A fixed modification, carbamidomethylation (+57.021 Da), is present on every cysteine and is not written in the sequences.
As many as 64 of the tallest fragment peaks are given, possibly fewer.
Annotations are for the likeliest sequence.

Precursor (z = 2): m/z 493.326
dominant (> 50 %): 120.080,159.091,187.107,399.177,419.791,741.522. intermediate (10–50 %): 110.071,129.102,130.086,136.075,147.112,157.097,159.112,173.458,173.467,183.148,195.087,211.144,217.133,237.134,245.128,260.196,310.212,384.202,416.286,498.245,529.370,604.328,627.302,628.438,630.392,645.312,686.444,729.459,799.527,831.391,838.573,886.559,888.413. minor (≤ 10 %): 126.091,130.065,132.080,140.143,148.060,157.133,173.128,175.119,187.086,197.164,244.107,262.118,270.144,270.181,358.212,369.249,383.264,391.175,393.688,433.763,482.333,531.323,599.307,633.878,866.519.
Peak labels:
* 147.112 = y1
* 260.196 = y2
* 416.286 = y4
* 529.370 = y5
* 628.438 = y6
* 741.522 = y7
* 838.573 = y8
* 419.791 = y8 2+
* 245.128 = b2
* 358.212 = b3
* 129.102 = y1-H2O
* 130.086 = y1-NH3
* 217.133 = a2
* 270.181 = internal VIG
* 310.212 = internal PLV
* 369.249 = internal VIGV
* 383.264 = internal LVIG
* 120.080 = F immonium
Best hit: FPLVIGVLK
Chance of being right: 99%
Formula: C50H84N10O10
Monoisotopic mass: 984.6372 Da
Measured neutral mass: 984.637 Da

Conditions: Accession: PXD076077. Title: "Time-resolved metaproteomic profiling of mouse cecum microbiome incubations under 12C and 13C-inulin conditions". Mouse cecal microbial communities were incubated anaerobically in diluted medium with inulin, either unlabeled or uniformly 13C-labeled, to trace substrate assimilation into proteins by proteomic stable isotope probing. Samples were taken over a 24-hour time course (0–24 h) with biological replicates and analysed by label-free metaproteomics. The digest was prepared with trypsin. Instrument = Orbitrap Fusion; fragmentation = HCD.